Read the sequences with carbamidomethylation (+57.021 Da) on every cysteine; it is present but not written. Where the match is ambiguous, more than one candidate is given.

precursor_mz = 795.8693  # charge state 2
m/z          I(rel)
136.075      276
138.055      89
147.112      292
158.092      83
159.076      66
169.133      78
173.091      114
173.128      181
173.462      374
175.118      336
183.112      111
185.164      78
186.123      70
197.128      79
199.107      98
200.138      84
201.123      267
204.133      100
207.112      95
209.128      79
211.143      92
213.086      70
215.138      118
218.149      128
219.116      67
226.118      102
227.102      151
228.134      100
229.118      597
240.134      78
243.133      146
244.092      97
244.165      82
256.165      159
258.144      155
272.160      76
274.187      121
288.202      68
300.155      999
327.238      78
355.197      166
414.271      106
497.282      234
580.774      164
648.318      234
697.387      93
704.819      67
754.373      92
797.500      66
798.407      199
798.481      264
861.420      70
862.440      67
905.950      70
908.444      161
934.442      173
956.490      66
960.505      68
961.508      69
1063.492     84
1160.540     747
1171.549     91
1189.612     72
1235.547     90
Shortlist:
  IDAMPESEQAEATAK (99%)
Modified residues: none
Precursor error: -0.2 ppm
Explained intensity: 36%
Bond coverage: 7 of 14
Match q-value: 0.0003
Measured neutral mass: 1589.724 Da
Order not fixed by the main ion series: I1-D2, S7-T13
Identified fragments: 147.112 (y1); 218.149 (y2); 934.442 (y9); 1063.492 (y10); 1160.540 (y11); 580.774 (y11^2); 229.118 (b2); 300.155 (b3); 200.138 (y2-H2O); 201.123 (a2); 272.160 (a3)

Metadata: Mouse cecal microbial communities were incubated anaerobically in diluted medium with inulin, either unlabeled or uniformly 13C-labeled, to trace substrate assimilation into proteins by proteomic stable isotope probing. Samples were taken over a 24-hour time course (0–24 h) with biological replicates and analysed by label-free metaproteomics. The protease used was trypsin. Instrument = Orbitrap Fusion; fragmentation = HCD.